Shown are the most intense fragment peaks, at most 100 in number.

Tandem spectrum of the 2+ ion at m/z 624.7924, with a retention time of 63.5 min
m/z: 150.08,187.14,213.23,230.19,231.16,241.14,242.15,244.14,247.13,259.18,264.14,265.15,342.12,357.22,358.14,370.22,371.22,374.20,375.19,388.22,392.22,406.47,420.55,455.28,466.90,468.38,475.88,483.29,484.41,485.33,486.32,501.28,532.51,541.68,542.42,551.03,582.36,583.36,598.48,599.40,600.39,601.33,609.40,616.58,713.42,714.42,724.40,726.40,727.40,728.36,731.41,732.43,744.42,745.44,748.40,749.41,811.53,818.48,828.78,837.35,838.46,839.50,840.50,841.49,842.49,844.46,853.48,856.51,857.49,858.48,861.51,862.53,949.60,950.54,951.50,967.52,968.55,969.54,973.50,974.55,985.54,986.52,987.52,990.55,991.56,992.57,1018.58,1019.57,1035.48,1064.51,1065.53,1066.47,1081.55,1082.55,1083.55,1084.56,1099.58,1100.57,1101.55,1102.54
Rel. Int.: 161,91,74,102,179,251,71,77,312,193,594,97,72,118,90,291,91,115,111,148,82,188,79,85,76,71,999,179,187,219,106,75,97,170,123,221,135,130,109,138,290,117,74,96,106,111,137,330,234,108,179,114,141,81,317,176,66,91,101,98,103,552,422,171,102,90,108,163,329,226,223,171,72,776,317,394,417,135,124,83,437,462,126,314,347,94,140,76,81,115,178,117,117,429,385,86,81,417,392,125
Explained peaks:
m/z 150.08: y1 +M
m/z 264.14: y2 +N
m/z 392.22: y3 +Q
m/z 748.40: y6 +KDI
m/z 861.51: y7 +L
m/z 990.55: y8 +E
m/z 259.18: b2 +EE
m/z 388.22: b3 +E
m/z 501.28: b4 +L
m/z 744.42: b6 +KD
m/z 857.49: b7 +I
m/z 985.54: b8 +Q
m/z 1099.58: b9 +N
m/z 247.13: y2-NH3
m/z 374.20: y3-H2O
m/z 731.41: y6-NH3
m/z 844.46: y7-NH3
m/z 973.50: y8-NH3
m/z 241.14: b2-H2O
m/z 370.22: b3-H2O
m/z 483.29: b4-H2O
m/z 726.40: b6-H2O
m/z 839.50: b7-H2O
m/z 967.52: b8-H2O
m/z 968.55: b8-NH3
m/z 1081.55: b9-H2O
m/z 1082.55: b9-NH3
m/z 231.16: a2
m/z 371.22: b3-H2O 13C
m/z 745.44: b6 13C
m/z 749.41: y6 13C
m/z 858.48: b7 13C
m/z 969.54: b8-NH3 13C
m/z 974.55: y8-NH3 13C
Assignment: EEELKDIQNM [0.99]
Calculated monoisotopic mass: 1247.5704 Da
Error: -0.1 ppm
Explained intensity: 41%
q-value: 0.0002
Protein match: Kinectin (KTN1, Q86UP2)
Location: 634-643
Protein's organism: Homo sapiens
Order not fixed by the main ion series: K5-D6

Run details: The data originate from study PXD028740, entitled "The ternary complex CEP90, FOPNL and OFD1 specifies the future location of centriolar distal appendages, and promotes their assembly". Species of origin: Homo sapiens. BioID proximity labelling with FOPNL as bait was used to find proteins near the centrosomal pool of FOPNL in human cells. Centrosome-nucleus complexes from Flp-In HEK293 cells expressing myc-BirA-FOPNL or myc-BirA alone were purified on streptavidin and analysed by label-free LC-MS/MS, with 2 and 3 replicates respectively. Sample conditions: strain: HEK293 Flp-In T-REx; material: centrosome-nucleus complexes; extract: streptavidin pull-down (BioID). The proteins had been digested by trypsin. MS instrument: Orbitrap Fusion | fragmentation: CID. Fragment tolerance: 0.5 m/z.